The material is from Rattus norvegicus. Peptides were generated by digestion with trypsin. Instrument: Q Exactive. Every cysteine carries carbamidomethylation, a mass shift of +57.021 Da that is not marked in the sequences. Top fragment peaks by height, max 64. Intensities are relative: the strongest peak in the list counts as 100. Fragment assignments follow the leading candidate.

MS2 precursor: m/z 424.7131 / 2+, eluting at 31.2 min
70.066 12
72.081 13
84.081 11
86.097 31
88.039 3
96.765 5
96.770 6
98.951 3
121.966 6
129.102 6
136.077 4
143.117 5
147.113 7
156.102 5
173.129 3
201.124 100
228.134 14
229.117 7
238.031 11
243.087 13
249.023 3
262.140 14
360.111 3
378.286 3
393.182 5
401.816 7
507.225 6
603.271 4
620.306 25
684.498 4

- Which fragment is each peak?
  y1 147.113; y2 262.140; y3 393.182; y4 507.225; y5 620.306; b2 229.117; y1-H2O 129.102; a1 88.039; a2 201.124; internal LN 228.134; K-NH3 immonium 84.081; L/I immonium 86.097

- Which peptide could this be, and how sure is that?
  1. DILNMDK	0.99

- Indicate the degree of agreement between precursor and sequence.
  Using the theoretical m/z of 424.7128, one obtains an error of +0.8 ppm.

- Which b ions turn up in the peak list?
  b2.

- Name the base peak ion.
  At m/z 201.124 the ion is a2, which denotes the first 2 residues (DI), charge 1+, minus CO.